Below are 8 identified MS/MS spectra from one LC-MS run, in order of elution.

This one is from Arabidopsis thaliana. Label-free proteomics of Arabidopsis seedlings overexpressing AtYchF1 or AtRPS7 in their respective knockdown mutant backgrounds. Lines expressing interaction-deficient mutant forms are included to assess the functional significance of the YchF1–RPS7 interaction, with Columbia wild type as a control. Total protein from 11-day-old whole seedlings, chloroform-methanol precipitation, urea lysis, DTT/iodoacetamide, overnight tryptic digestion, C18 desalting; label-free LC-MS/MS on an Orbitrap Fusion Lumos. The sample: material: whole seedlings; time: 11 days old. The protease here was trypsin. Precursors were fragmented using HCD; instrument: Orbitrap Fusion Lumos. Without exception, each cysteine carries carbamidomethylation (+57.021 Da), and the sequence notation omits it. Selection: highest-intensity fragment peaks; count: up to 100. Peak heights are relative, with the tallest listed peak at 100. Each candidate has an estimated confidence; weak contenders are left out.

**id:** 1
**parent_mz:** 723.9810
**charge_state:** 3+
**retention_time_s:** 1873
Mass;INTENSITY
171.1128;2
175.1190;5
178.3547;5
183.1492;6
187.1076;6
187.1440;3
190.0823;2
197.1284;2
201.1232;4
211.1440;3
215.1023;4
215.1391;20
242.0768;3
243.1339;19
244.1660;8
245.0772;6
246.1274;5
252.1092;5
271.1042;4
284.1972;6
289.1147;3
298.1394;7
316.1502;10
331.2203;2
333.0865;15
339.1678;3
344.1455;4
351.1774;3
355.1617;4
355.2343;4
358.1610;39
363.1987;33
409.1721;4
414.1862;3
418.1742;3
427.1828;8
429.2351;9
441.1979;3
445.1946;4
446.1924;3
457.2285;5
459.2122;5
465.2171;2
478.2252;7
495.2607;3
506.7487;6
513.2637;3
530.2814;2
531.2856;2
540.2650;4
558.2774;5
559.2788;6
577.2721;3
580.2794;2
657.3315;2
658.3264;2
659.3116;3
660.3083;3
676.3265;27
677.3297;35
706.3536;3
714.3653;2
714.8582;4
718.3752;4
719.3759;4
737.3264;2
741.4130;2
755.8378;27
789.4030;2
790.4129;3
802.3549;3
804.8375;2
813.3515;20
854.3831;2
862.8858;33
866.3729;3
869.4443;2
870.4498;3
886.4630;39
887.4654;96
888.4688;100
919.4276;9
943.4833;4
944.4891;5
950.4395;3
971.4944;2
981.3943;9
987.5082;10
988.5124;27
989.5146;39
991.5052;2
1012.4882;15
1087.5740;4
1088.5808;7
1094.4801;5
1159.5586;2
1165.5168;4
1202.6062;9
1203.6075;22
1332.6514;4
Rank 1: GDCIVDGGNEWYENTERR [90%]
Modified residues: only the fixed ones
Theoretical neutral mass: 2168.9181 Da
Precursor error: +1.4 ppm
Peak assignments:
* 175.1190 = y1
* 331.2203 = y2
* 333.0865 = b3
* 577.2721 = y8^2+
* 658.3264 = y5-NH3
* 755.8378 = y12^2+
* 804.8375 = y13-NH3^2+
* 813.3515 = y13^2+
* 862.8858 = y14^2+
* 919.4276 = y15^2+
* 950.4395 = y7-NH3
Looks chimeric with: GILAIDESNATCGK (2+), giving b2 171.1128, b3 284.1972, b4 355.2343, y7 737.3264, y8 866.3729, y9 981.3943, y10 1094.4801, y11 1165.5168

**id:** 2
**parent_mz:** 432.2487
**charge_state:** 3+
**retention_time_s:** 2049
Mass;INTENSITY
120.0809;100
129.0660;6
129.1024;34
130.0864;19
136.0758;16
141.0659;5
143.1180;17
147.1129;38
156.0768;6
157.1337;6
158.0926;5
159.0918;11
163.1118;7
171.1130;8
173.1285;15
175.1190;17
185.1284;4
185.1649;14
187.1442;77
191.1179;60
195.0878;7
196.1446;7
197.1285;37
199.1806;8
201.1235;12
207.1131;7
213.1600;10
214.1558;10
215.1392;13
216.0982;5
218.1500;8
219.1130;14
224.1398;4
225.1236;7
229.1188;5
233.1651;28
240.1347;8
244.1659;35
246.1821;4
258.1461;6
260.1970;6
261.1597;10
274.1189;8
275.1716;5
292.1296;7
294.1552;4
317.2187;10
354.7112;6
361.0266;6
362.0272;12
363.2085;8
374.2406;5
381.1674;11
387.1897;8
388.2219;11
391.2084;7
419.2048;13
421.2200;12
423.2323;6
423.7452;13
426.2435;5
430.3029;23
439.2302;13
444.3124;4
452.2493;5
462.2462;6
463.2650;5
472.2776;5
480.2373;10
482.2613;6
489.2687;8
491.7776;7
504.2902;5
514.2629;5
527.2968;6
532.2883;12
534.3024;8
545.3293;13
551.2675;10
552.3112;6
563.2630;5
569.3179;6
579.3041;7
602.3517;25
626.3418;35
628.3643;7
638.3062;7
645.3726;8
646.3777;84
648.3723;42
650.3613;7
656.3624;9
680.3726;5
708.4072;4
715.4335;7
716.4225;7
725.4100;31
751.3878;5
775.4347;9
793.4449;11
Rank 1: QLAGSIVGHWVK [99%]
Modified residues: none
Theoretical neutral mass: 1293.7194 Da
Precursor error: +3.8 ppm
Peak assignments:
* 129.1024 = y1-H2O
* 130.0864 = y1-NH3
* 147.1129 = y1
* 159.0918 = imm W
* 214.1558 = a2
* 224.1398 = b2-H2O
* 225.1236 = b2-NH3
* 246.1821 = y2
* 363.2085 = y6^2+
* 423.2323 = b9-H2O^2+
* 426.2435 = parent-H2O^3+
* 439.2302 = b5-H2O
* 463.2650 = y8^2+
* 491.7776 = y9^2+
* 527.2968 = y10^2+
* 552.3112 = b6-H2O
* 569.3179 = y4
* 626.3418 = y5
* 708.4072 = b8-H2O
* 725.4100 = y6

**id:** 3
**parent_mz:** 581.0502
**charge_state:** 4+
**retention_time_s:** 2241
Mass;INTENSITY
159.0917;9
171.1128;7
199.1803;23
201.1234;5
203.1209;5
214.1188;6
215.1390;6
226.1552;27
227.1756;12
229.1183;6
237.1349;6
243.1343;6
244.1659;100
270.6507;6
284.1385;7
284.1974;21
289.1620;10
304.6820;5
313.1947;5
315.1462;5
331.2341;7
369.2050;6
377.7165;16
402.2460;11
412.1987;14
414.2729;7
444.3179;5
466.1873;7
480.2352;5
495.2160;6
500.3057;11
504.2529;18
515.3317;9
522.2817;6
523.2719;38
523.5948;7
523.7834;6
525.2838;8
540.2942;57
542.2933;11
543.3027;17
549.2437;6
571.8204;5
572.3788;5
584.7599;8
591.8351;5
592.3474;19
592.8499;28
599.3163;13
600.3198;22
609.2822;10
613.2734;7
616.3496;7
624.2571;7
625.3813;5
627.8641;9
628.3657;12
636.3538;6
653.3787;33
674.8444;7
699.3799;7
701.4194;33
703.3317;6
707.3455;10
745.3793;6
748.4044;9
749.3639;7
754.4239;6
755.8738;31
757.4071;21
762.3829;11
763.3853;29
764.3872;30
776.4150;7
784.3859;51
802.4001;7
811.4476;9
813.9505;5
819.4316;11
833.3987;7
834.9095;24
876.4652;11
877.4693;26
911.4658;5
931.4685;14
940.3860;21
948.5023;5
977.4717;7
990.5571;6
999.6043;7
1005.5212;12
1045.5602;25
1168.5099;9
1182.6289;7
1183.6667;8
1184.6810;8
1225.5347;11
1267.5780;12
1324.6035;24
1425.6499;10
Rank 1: KPWQITGPCAHPEYLEAVPK [99%]
Modified residues: only the fixed ones
Theoretical neutral mass: 2320.1674 Da
Precursor error: +1.8 ppm
Peak assignments:
* 159.0917 = imm W
* 226.1552 = b2
* 244.1659 = y2
* 270.6507 = b4^2+
* 369.2050 = b6-NH3^2+
* 377.7165 = b6^2+
* 412.1987 = internal PWQ
* 414.2729 = y4
* 466.1873 = internal PCAH
* 504.2529 = y13^3+
* 522.2817 = b4-H2O
* 525.2838 = internal PWQI
* 540.2942 = b4
* 625.3813 = a5
* 636.3538 = b5-NH3
* 653.3787 = b5
* 703.3317 = internal PEYLEA
* 707.3455 = y12^2+
* 754.4239 = b6
* 755.8738 = y13^2+
* 784.3859 = y14^2+
* 811.4476 = b7
* 833.3987 = b14^2+
* 834.9095 = y15^2+
* 948.5023 = y8
* 1045.5602 = y9
* 1182.6289 = y10
Looks chimeric with: VHGWETDDVEQIAIK (3+), giving b2 237.1349, y3 331.2341, y4 444.3179, b4 480.2352, y5 572.3788, b5 609.2822, y6 701.4194, b8 940.3860

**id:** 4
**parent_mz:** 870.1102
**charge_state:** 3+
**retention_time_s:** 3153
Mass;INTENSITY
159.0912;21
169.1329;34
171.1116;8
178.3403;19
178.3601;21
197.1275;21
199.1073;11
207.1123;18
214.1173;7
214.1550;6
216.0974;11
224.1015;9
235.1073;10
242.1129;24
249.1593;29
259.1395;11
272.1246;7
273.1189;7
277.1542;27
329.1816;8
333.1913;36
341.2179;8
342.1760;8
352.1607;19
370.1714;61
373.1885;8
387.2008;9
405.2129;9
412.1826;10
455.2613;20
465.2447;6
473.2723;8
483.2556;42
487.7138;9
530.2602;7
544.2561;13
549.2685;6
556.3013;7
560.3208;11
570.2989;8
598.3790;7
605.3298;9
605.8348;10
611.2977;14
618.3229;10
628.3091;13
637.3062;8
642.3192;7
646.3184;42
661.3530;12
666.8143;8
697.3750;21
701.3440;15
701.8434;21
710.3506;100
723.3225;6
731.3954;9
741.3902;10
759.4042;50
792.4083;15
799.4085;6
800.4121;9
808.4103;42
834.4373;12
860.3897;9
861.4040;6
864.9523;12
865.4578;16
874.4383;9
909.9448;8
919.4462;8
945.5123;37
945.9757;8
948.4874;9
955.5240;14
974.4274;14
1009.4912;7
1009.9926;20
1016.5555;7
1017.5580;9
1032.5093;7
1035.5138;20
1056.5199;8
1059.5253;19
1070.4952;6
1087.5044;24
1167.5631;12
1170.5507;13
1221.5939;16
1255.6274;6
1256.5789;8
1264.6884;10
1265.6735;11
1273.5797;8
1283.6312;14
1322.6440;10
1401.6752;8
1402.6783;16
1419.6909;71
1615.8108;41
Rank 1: FSPGSQIYIPVPTWSNHHNIWK [99%]
Modified residues: none
Theoretical neutral mass: 2607.3023 Da
Precursor error: +2.5 ppm
Peak assignments:
* 159.0912 = imm W
* 207.1123 = a2
* 224.1015 = internal SPG-H2O
* 235.1073 = b2
* 242.1129 = internal SPG
* 273.1189 = internal GSQ
* 329.1816 = internal SQI
* 333.1913 = y2
* 370.1714 = internal PGSQ
* 405.2129 = internal QIY
* 473.2723 = internal YIPV
* 483.2556 = internal PGSQI
* 560.3208 = y4
* 611.2977 = y9^2+
* 646.3184 = internal PGSQIY
* 697.3750 = y5
* 701.3440 = y11-H2O^2+
* 701.8434 = y11-NH3^2+
* 710.3506 = y11^2+
* 723.3225 = internal PTWSNH
* 799.4085 = y13-H2O^2+
* 808.4103 = y13^2+
* 834.4373 = y6
* 864.9523 = y14^2+
* 865.4578 = y14^2+ isotope
* 948.4874 = y7
* 1035.5138 = y8
* 1221.5939 = y9
* 1322.6440 = y10
* 1401.6752 = y11-H2O
* 1402.6783 = y11-NH3
* 1419.6909 = y11
* 1615.8108 = y13

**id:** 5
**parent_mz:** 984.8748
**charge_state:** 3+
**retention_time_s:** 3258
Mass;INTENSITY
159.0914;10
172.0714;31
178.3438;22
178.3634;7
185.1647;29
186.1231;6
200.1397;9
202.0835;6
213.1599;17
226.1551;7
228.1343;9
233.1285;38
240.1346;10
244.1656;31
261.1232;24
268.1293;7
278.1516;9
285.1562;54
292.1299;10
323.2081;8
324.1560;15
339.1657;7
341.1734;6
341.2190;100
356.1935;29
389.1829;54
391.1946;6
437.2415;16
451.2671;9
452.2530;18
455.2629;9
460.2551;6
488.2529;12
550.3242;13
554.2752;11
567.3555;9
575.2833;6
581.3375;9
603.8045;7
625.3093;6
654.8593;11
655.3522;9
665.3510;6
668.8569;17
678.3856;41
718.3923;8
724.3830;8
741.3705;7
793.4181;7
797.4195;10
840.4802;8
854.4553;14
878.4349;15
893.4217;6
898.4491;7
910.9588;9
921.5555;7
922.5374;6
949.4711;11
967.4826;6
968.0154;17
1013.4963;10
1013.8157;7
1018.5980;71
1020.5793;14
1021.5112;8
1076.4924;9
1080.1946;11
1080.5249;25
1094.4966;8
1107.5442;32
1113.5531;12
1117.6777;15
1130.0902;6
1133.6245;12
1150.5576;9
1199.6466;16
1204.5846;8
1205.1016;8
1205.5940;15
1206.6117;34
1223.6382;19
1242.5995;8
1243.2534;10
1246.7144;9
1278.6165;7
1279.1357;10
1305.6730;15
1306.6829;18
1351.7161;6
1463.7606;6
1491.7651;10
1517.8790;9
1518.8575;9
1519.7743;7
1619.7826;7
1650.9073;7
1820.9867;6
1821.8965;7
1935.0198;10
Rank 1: NGIAVEKPIYNHVTGLLDPPELIQPPK [99%]
Modified residues: none
Theoretical neutral mass: 2951.6120 Da
Precursor error: -3.2 ppm
Peak assignments:
* 172.0714 = b2
* 226.1551 = y2-H2O
* 244.1656 = y2
* 268.1293 = b3-NH3
* 285.1562 = b3
* 323.2081 = y3-H2O
* 324.1560 = internal PPE
* 339.1657 = b4-NH3
* 341.2190 = y3
* 356.1935 = b4
* 437.2415 = internal PPEL
* 451.2671 = y4-H2O
* 452.2530 = y4-NH3
* 455.2629 = b5
* 488.2529 = internal PIYN
* 550.3242 = internal PPELI
* 625.3093 = internal PIYNH
* 668.8569 = b12^2+
* 678.3856 = internal PPELIQ
* 718.3923 = b13^2+
* 724.3830 = internal PIYNHV
* 797.4195 = b15^2+
* 921.5555 = y8
* 922.5374 = b9
* 968.0154 = b18^2+
* 1018.5980 = y9
* 1133.6245 = y10
* 1199.6466 = b11
* 1246.7144 = y11
* 1517.8790 = y14
* 1519.7743 = b14-NH3
* 1935.0198 = b18

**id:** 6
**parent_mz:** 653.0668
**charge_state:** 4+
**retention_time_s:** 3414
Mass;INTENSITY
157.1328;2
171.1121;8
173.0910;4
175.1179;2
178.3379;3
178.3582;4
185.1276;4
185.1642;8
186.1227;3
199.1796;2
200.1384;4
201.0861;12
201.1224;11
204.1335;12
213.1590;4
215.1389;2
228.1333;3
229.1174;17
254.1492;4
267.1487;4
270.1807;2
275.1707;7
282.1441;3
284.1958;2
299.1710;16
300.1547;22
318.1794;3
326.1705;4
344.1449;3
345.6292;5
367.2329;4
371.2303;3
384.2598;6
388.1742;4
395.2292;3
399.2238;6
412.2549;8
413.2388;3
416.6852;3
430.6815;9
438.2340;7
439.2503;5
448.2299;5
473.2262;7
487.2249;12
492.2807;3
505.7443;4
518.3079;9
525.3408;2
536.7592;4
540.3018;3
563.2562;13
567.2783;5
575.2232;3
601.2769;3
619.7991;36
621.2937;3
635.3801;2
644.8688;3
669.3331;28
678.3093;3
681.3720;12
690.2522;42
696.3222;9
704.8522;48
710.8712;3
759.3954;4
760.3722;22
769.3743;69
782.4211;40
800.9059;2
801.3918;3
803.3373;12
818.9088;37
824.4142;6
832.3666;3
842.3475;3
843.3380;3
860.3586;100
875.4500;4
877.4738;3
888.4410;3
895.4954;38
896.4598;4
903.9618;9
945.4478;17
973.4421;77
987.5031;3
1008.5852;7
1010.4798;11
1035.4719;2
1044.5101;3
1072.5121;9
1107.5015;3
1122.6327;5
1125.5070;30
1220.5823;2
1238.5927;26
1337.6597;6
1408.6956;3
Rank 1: CREEDLGLVEAVLDDAKEEYAGK [99%]
Modified residues: only the fixed ones
Theoretical neutral mass: 2608.2327 Da
Precursor error: +2.1 ppm
Peak assignments:
* 171.1121 = internal LG
* 173.0910 = internal EA-CO
* 185.1642 = internal LV-CO
* 186.1227 = y2-H2O
* 200.1384 = internal AK
* 201.0861 = internal EA
* 201.1224 = internal DL-CO
* 204.1335 = y2
* 213.1590 = internal LV
* 229.1174 = internal DL
* 270.1807 = internal GLV
* 275.1707 = y3
* 282.1441 = internal VEA-H2O
* 284.1958 = internal LGL
* 300.1547 = internal VEA
* 344.1449 = internal LDD
* 345.6292 = b5^2+
* 399.2238 = internal DLGL
* 413.2388 = internal LVEA
* 430.6815 = b7^2+
* 438.2340 = y4
* 448.2299 = y8^2+
* 487.2249 = b8^2+
* 505.7443 = y9^2+
* 536.7592 = b9^2+
* 563.2562 = y10^2+
* 567.2783 = y5
* 575.2232 = b4
* 601.2769 = b10^2+
* 619.7991 = y11^2+
* 669.3331 = y12^2+
* 678.3093 = y6-H2O
* 690.2522 = b5
* 696.3222 = y6
* 704.8522 = y13^2+
* 760.3722 = y14-H2O^2+
* 769.3743 = y14^2+
* 803.3373 = b6
* 818.9088 = y15^2+
* 824.4142 = y7
* 832.3666 = a7
* 842.3475 = b7-H2O
* 843.3380 = b7-NH3
* 860.3586 = b7
* 875.4500 = y16^2+
* 903.9618 = y17^2+
* 945.4478 = a8
* 973.4421 = b8
* 1010.4798 = y9
* 1044.5101 = a9
* 1072.5121 = b9
* 1107.5015 = y10-H2O
* 1125.5070 = y10
* 1220.5823 = y11-H2O
* 1238.5927 = y11
* 1337.6597 = y12
* 1408.6956 = y13

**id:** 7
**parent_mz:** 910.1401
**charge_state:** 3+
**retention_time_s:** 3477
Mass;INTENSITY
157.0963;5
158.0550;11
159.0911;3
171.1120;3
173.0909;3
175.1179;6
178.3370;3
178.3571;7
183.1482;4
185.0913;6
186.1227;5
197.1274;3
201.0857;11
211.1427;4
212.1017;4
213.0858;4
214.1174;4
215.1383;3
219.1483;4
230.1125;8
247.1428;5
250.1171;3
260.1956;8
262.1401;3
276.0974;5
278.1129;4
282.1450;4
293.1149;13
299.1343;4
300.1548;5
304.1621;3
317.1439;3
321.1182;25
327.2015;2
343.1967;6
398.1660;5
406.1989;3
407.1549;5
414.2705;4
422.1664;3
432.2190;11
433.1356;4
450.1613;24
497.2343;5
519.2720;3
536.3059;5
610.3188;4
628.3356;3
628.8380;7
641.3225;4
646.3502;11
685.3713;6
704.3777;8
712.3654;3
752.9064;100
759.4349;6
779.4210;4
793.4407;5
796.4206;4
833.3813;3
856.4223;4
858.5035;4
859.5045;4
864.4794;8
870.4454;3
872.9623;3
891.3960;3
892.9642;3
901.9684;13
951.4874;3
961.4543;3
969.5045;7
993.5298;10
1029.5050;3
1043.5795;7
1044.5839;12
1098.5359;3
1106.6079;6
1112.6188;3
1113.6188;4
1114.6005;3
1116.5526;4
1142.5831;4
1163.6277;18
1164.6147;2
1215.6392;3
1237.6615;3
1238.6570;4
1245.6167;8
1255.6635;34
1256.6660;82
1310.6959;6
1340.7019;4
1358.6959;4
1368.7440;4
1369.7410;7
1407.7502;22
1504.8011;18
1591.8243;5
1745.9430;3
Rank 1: EAVAEYIAHPAHVEFATIFLGSLDK [90%]
Modified residues: none
Theoretical neutral mass: 2727.3908 Da
Precursor error: +2.8 ppm
Peak assignments:
* 173.0909 = a2
* 201.0857 = b2
* 262.1401 = y2
* 282.1450 = b3-H2O
* 300.1548 = b3
* 519.2720 = y5
* 779.4210 = y7
* 872.9623 = y16^2+
* 1255.6635 = y23-H2O^2+
* 1340.7019 = y12
Looks chimeric with: QTSPPFGLEAGTVFELK (2+), giving b2 230.1125, y2 260.1956, b3 317.1439, y4 536.3059, y7 793.4407, y8 864.4794, y10 1106.6079, y11 1163.6277, y12 1310.6959, y13 1407.7502, y14 1504.8011, y15 1591.8243

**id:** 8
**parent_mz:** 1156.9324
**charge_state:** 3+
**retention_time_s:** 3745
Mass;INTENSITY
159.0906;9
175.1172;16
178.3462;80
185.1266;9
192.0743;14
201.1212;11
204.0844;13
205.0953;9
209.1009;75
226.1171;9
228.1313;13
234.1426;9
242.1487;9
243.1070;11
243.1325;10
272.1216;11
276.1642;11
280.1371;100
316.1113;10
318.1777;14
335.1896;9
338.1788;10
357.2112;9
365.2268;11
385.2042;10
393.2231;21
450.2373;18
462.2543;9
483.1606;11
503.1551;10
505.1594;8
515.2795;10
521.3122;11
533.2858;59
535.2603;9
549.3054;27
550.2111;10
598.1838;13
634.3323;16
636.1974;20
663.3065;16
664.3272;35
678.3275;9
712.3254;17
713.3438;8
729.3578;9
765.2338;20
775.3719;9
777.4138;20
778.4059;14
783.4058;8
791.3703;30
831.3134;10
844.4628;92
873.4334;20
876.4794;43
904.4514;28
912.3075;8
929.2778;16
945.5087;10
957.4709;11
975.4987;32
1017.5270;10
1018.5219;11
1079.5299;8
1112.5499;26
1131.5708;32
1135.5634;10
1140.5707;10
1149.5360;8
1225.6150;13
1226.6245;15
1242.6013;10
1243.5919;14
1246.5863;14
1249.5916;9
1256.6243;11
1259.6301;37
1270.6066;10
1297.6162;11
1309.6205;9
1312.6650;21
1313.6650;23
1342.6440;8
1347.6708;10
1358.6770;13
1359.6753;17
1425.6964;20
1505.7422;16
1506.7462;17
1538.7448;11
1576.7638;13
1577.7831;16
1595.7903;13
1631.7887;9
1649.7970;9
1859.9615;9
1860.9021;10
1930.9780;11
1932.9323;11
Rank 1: AHAIGVDLVSFDEALATADFISLHMPLTPTTSK [99%]
Modified residues: none
Theoretical neutral mass: 3467.7647 Da
Precursor error: +3.1 ppm
Peak assignments:
* 159.0906 = y3-H2O^2+
* 209.1009 = b2
* 234.1426 = y2
* 242.1487 = internal AIG
* 272.1216 = internal GVD
* 280.1371 = b3
* 316.1113 = internal DEA
* 335.1896 = y3
* 338.1788 = internal SLH
* 357.2112 = internal ALAT
* 365.2268 = a4
* 385.2042 = internal IGVD
* 393.2231 = b4
* 450.2373 = b5
* 515.2795 = y5-H2O
* 521.3122 = a6
* 533.2858 = y5
* 549.3054 = b6
* 634.3323 = y6
* 664.3272 = b7
* 713.3438 = b14^2+
* 777.4138 = b8
* 778.4059 = y14-NH3^2+
* 844.4628 = y8
* 876.4794 = b9
* 945.5087 = b10-H2O
* 957.4709 = y18-NH3^2+
* 975.4987 = y9
* 1112.5499 = y10
* 1225.6150 = b12
* 1226.6245 = b12 isotope
* 1312.6650 = y12
* 1313.6650 = y12 isotope
* 1425.6964 = b14
* 1538.7448 = b15
* 1859.9615 = y17
* 1930.9780 = y18